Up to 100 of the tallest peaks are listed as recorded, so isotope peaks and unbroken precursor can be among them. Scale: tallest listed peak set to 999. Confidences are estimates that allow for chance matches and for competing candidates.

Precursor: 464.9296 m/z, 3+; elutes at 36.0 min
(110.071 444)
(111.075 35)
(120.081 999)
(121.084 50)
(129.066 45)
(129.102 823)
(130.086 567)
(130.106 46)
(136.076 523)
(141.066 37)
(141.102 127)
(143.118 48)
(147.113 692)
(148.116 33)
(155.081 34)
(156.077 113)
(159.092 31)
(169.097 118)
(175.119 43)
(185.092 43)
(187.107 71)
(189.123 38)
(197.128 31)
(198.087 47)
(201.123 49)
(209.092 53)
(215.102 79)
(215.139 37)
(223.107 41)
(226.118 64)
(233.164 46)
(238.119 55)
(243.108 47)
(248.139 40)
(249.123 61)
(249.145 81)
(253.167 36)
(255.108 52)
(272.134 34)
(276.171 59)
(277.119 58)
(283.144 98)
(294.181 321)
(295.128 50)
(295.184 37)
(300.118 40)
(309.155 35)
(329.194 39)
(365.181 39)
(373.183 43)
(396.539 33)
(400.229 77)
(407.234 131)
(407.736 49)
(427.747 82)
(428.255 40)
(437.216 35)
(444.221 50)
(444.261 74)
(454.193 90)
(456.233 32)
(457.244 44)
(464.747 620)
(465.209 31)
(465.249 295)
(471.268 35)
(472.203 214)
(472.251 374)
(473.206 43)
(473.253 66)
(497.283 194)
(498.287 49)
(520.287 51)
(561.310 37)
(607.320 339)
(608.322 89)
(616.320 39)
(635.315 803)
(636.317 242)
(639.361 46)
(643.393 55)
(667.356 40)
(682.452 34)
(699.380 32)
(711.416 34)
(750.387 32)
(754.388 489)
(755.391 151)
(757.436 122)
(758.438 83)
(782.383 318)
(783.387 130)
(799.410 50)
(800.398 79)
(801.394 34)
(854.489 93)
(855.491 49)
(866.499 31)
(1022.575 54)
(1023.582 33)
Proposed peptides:
  (+57.02)-ANKPAPNHVIFK	80%
  another sequence or form	20%
Observed mass: 1391.767 Da
Interpreted peaks: 120.081 imm(F) | 129.102 y1-H2O | 147.113 y1 | 130.086 y1-NH3 | 110.071 imm(H) | 294.181 y2 | 497.283 HVIF internal | 757.436 y6 | 854.489 y7 | 758.438 y6+i | 427.747 y7(2+) | 226.118 b4-NH3(2+) | 276.171 y2-H2O | 643.393 y5 | 1022.575 y9 | 121.084 imm(F)+i | 498.287 HVIF internal+i | 855.491 y7+i | 243.108 b2 | 130.106 y1-H2O+i | 129.066 b1 | 616.320 PAPNHV internal | 561.310 PNHVI internal | 295.184 y2+i | 111.075 imm(H)+i | 1023.582 y9+i | 148.116 y1+i | 750.387 b7

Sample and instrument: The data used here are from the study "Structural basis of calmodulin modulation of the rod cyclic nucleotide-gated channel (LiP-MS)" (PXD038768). The sample was taken from Bos taurus. Digest: trypsin. MS instrument: Orbitrap Exploris 480 | fragmentation: HCD.